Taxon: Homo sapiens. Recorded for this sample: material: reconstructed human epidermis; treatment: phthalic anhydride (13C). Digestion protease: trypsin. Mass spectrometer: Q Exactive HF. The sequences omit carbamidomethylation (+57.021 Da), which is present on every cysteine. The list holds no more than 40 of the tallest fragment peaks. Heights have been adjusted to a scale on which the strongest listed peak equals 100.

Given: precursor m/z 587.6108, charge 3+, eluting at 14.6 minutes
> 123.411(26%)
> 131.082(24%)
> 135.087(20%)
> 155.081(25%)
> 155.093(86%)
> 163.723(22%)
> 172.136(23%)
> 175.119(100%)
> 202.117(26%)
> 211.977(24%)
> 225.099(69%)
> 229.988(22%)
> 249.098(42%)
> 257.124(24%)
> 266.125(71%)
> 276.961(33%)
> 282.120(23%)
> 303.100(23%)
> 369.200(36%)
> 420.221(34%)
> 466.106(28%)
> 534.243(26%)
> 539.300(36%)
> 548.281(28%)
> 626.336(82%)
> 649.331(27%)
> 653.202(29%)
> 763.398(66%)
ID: HQQ[Deamidated]SADSSRHSGIGHR
Confidence in the match: tentative, 50%
Alternative assignments: HQQSADSSRHSGIGHR selected as M+1, speculative, 30%; something else, speculative, 20%
The extra dalton could be deamidation or an isotope peak.
Peak annotations, taking the likeliest candidate: 175.12 -> y1; 225.10 -> int(HS); 249.10 -> b2-NH3; 266.13 -> b2; 282.12 -> int(HSG); 369.20 -> y3; 539.30 -> y5; 626.34 -> y6; 763.40 -> y7